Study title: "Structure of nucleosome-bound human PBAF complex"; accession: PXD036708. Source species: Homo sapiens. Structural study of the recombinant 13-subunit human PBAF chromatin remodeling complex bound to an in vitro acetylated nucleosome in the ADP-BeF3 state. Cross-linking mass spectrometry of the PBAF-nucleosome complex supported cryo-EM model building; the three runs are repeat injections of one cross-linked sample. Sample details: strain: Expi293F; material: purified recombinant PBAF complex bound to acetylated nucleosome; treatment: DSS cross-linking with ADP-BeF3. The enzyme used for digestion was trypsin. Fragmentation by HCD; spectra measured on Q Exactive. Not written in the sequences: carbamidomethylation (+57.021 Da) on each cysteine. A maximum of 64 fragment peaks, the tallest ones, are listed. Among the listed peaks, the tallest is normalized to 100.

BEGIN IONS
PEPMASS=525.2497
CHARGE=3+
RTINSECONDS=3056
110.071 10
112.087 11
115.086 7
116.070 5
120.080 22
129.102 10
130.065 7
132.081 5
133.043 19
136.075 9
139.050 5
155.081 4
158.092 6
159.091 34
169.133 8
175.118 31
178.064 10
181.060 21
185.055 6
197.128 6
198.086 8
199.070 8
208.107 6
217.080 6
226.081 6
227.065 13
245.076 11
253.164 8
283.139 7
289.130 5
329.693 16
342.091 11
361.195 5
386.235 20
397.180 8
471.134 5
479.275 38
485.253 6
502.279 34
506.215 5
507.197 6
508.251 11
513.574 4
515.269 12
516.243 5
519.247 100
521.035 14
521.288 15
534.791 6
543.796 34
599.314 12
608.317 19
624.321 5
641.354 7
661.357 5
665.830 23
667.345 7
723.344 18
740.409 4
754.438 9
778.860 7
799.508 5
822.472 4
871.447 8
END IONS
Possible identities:
* QDDEEWLRPVMR: 99%
Modifications: none; Monoisotopic mass: 1572.7355 Da; Precursor error: -5.2 ppm; Matched intensity: 62%; Backbone bonds with an ion: 9 of 11; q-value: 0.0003; Organism: Homo sapiens; Residues whose order the peaks leave open: P9-M11
What each peak is: 112.087 -> Imm-R-NH3, 158.092 -> y1-NH3+, 159.091 -> Imm-W, 169.133 -> internal PV-CO, 175.118 -> y1+, 197.128 -> internal PV, 217.080 -> internal DE-CO, 226.081 -> b2-H2O+, 227.065 -> b2-NH3+, 245.076 -> internal DE, 289.130 -> y2-NH3+, 329.693 -> y5++, 342.091 -> b3-NH3+, 386.235 -> y6++, 471.134 -> b4-NH3+, 479.275 -> y7++, 485.253 -> y4-NH3+, 502.279 -> y4+, 519.247 -> precursor-H2O+++, 534.791 -> y8-H2O++, 543.796 -> y8++, 599.314 -> y9-H2O++, 608.317 -> y9++, 641.354 -> y5-NH3+, 665.830 -> y10++, 723.344 -> y11++, 754.438 -> y6-NH3+